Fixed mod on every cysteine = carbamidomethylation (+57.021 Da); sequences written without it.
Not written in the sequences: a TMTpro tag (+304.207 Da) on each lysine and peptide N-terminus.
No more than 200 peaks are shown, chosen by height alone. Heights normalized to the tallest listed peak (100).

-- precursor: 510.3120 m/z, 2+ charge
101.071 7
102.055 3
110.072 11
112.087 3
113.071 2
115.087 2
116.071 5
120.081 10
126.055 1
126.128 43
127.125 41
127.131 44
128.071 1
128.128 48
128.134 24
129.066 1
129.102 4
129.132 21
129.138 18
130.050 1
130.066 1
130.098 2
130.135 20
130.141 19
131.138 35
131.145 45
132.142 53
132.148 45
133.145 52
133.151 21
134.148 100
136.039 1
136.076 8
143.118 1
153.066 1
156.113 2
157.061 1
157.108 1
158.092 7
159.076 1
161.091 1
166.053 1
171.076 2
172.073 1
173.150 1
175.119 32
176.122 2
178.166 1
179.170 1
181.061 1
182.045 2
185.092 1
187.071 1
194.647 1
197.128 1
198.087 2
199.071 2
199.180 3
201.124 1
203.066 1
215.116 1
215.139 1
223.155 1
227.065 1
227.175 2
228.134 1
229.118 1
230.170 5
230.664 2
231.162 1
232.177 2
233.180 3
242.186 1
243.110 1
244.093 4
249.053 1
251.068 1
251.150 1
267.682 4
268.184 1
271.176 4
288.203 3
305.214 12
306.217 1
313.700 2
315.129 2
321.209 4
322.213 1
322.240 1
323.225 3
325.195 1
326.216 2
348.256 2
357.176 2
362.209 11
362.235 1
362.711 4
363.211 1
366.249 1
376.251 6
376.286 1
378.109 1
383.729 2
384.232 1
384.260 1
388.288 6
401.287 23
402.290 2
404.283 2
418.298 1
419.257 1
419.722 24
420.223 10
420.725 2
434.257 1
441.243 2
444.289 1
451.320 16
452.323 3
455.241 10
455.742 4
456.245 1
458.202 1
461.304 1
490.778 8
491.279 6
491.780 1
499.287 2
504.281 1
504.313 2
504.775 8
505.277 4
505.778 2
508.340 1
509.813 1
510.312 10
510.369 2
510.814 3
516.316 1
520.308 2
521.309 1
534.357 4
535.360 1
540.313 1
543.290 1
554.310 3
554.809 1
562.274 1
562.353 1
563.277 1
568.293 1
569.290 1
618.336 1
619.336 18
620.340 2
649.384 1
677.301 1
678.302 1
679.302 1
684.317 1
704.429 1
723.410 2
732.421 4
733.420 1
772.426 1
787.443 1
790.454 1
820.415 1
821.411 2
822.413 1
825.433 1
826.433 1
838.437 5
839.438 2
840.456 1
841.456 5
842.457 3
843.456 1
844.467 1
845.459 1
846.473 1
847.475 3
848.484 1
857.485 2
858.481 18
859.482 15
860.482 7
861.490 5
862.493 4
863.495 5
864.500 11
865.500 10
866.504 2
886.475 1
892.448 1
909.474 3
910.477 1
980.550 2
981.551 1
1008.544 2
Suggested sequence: GGEALLR
Probability: 0.75
Fragment matches:
102.055,immonium E
112.087,immonium R-NH3
126.128,reporter
127.125,reporter
127.131,reporter
128.128,reporter
128.134,reporter
129.132,reporter
129.138,reporter
130.135,reporter
130.141,reporter
131.138,reporter
131.145,reporter
132.142,reporter
132.148,reporter
133.145,reporter
133.151,reporter
134.148,reporter
157.108,y1-H2O
158.092,y1-NH3
175.119,y1
176.122,y1 isotope
271.176,y2-NH3
288.203,y2
305.214,whole tag
306.217,whole tag isotope
362.235,b1
384.260,y3-NH3
401.287,y3
402.290,y3 isotope
419.257,b2
510.312,p++
510.814,p++ isotope
520.308,a3
521.309,a3 isotope
619.336,b4
620.340,b4 isotope
704.429,a5
732.421,b5
733.420,b5 isotope
Probable second peptide in the scan: RFDDAVVQSDM(+15.99)K [z=4] - y1 451.320, b3 723.410, b4 838.437, b5 909.474, b6 1008.544

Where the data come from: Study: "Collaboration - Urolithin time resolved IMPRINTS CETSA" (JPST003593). Species of origin: Homo sapiens. Conditions of this sample: strain: HEK293; material: cells; fraction: 8. Protein cleavage by trypsin. Mass spectrometer: Q Exactive. Fragmentation method: HCD.